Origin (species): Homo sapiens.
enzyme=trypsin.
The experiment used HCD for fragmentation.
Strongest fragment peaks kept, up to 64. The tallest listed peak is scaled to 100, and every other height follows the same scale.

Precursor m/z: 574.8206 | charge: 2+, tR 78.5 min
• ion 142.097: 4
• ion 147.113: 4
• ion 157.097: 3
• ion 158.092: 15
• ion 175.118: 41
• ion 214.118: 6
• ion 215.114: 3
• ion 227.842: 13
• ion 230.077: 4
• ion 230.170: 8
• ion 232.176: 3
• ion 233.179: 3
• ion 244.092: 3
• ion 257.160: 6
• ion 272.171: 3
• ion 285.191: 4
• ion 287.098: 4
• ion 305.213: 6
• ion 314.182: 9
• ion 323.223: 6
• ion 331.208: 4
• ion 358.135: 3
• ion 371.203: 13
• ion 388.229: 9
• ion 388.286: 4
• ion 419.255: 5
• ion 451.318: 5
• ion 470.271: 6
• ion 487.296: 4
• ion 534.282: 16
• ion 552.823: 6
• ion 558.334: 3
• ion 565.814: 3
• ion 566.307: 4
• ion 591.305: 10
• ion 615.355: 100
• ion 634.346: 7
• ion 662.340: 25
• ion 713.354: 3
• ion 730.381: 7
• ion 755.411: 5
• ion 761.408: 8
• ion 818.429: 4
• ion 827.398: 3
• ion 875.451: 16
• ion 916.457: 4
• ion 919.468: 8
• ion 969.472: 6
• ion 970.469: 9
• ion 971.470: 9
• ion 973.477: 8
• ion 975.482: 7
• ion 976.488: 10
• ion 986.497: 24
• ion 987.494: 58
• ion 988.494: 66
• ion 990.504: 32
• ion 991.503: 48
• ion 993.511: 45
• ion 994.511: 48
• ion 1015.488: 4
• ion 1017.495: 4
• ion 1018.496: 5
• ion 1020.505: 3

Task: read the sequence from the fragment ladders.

The uncharged mass of the precursor at m/z 574.8206 (2+) is 1147.627 Da.

The y ions, taken from the C-terminus, build up from water plus a proton (19.018):
y1 175.118: +156.100 = R
y(n) 331.208: +156.090 = a gap that could be R, or G + V
y(n) 388.229: +57.021 = G
y(n) 487.296: +99.067 = V
y(n) 558.334: +71.038 = A
y(n) 615.355: +57.021 = G
y(n) 730.381: +115.026 = D
MH+ - last y ion: 418.25 = N with the terminal +304.21

b series, read from the N-terminus, starting from a proton (1.007):
b1 419.255: +418.248 = N with the terminal +304.21
b2 534.282: +115.027 = D
b3 591.305: +57.023 = G
b4 662.340: +71.035 = A
b5 761.408: +99.068 = V
b6 818.429: +57.021 = G
b7 875.451: +57.022 = G
What is left from the last b ion to MH+ less water: 255.17 = a gap that could be R + V

b 875.451 plus y 175.118 differs from the neutral mass plus two protons by 99.07 = V

This spectrum was matched to [TMTpro]-NDGAVGGVR, which has a computed mass of 1147.627 Da.

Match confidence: near certain, 99%
Fragment matches: y1 = 175.12 | y3 = 331.21 | y4 = 388.23 | y5 = 487.30 | y6 = 558.33 | y7 = 615.36 | y8 = 730.38 | b1 = 419.26 | b2 = 534.28 | b3 = 591.31 | b4 = 662.34 | b5 = 761.41 | b6 = 818.43 | b7 = 875.45 | y1-NH3 = 158.09 | y2-NH3 = 257.16 | y3-NH3 = 314.18 | y4-NH3 = 371.20 | y5-NH3 = 470.27 | y8-NH3 = 713.35 | a4 = 634.35 | precursor-H2O(2+) = 565.81 | precursor-NH3(2+) = 566.31 | VGG internal = 214.12 | DGA internal = 244.09 | cleaved tag = 305.21